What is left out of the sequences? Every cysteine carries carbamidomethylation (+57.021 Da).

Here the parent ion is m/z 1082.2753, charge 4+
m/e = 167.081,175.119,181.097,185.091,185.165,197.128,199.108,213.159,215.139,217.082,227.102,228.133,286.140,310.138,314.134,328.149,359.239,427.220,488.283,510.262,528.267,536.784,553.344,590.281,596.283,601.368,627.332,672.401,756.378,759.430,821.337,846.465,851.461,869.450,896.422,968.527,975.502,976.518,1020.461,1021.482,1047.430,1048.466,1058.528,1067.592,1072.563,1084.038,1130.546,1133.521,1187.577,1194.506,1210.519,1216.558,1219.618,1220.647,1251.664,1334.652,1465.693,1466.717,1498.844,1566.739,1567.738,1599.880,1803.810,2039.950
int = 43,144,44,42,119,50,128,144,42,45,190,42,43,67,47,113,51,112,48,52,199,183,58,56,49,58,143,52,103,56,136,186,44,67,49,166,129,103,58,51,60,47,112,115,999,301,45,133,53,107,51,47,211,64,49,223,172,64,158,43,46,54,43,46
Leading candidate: VLEPSETLVVSSETPTEVYPEPSTSTTMDFPESSAIEALR
How sure: 99%
Close rivals: nothing close
Molecular formula: C188H297N43O71S; Calculated mass: 4325.0672 Da; Error: +1.1 ppm; Matched intensity: 73%; Species: Homo sapiens; Neutral mass: 4325.072 Da
What each peak is: 1072.563 [y10] | 1334.652 [y12] | 1219.618 [y11] | 528.267 [y10-NH3++] | 227.102 [internal EP] | 846.465 [y8] | 536.784 [y10++] | 1465.693 [y13] | 968.527 [b9] | 213.159 [b2] | 175.119 [y1] | 627.332 [internal PSETLV] | 1133.521 [y21++] | 975.502 [y9] | 199.108 [internal TP] | 185.165 [a2] | 1067.592 [b10] | 328.149 [internal ETP] | 427.220 [internal LEPS] | 756.378 [b7] | 310.138 [internal ETP-H2O] | 869.450 [b8] | 601.368 [y5] | 759.430 [y7] | 590.281 [internal PTEVY] | 672.401 [y6] | 359.239 [y3] | 197.128 [internal TL-H2O] | 488.283 [y4] | 314.134 [internal EPS] | 2039.950 [y19] | 1567.738 [y14 M+1] | 217.082 [internal SE] | 181.097 [internal TP-H2O] | 851.461 [b8-H2O] | 1566.739 [y14] | 286.140 [internal PST] | 167.081 [internal PS-H2O] | 215.139 [internal TL] | 185.091 [internal PS]

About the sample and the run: The sample was taken from Homo sapiens. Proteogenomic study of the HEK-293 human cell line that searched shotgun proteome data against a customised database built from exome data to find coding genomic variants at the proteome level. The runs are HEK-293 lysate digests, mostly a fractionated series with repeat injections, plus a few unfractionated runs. The peptides result from digestion with trypsin. Peptide fragmentation: HCD.